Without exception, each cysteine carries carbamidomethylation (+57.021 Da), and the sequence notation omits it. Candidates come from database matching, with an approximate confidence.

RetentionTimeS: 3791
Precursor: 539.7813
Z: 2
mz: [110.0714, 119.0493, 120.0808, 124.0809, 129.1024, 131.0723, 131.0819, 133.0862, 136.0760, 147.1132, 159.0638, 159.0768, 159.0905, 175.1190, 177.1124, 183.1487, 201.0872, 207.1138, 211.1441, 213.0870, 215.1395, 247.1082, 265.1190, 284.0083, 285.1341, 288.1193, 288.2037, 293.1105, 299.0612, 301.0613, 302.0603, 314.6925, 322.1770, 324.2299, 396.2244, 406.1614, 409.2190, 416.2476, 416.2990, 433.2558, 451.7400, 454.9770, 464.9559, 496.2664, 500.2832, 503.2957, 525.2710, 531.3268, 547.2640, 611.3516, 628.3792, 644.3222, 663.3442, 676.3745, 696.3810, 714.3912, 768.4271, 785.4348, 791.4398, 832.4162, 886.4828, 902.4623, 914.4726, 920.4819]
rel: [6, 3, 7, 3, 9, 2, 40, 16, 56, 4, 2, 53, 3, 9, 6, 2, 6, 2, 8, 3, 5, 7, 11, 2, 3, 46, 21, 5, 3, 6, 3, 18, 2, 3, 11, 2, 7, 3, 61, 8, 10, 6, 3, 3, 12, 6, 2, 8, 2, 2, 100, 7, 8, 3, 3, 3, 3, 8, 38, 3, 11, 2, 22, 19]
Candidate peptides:
- SAEYPDLRK, probability 0.99
Matched intensity: 65%
Cleavages seen: 7 of 8
Protein's organism: Homo sapiens
Stretches of unproven order: L7-R8
Fragment assignments: y1-H2O (129.1024) | a2 (131.0819) | immonium Y (136.0760) | y1 (147.1132) | b2 (159.0768) | int AE (201.0872) | int PD (213.0870) | b3 (288.1193) | y5++ (314.6925) | y6++ (396.2244) | y3 (416.2990) | y7-H2O++ (451.7400) | y8++ (496.2664) | y4 (531.3268) | y5-NH3 (611.3516) | y5 (628.3792) | y6 (791.4398) | y7 (920.4819)

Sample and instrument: Material from Homo sapiens was analysed. Tandem mass spectra were obtained by HCD.